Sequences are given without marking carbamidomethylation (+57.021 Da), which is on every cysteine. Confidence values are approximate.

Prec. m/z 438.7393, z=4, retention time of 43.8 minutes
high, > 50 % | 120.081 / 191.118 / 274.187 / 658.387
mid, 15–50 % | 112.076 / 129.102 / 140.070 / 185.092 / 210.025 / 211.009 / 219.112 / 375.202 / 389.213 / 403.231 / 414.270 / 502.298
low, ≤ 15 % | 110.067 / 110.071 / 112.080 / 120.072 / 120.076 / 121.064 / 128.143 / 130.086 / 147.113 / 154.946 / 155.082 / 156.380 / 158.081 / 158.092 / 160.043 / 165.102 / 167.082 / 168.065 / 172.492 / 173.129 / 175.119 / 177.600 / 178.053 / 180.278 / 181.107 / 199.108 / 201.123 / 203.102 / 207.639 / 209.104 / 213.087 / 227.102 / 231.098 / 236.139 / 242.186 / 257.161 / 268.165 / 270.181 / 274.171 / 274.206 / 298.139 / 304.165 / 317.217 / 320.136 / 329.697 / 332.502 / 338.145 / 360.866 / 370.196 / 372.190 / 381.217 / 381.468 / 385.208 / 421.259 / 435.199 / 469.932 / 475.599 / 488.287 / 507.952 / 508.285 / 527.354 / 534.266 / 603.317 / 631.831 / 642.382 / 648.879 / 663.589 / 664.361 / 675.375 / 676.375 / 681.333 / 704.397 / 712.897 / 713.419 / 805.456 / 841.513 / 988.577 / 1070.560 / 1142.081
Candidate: ETPEAHVFKADLPGLK - more likely than not, 80%; ETPEAHVFKADIPGLK - less likely, 20%
Measured neutral mass: 1750.928 Da
Fragment ions for the leading candidate: immonium H = 110.07, immonium F = 120.08, y1-H2O = 129.10, y1-NH3 = 130.09, y1 = 147.11, a2 = 203.10, y4(2+) = 207.64, b2-H2O = 213.09, b2 = 231.10, y2-H2O = 242.19, y3 = 317.22, y14(4+) = 381.22, y14(4+) iso1 = 381.47, y4 = 414.27, y8(2+) = 421.26, y13(3+) = 475.60, y14(3+) = 507.95, y14(3+) iso1 = 508.29, y5 = 527.35, y6 = 642.38, y13(2+) = 712.90, y7 = 713.42, y8 = 841.51, y9 = 988.58

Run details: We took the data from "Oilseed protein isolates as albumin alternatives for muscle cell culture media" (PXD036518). The sample: organism: Brassica napus; material: rapeseed protein isolate; extract: alkaline extraction, acid precipitation, soluble at pH 7.2, ultrafiltration 3 kDa. The protease used was trypsin. Fragmentation by HCD; spectra measured on Orbitrap Exploris 480.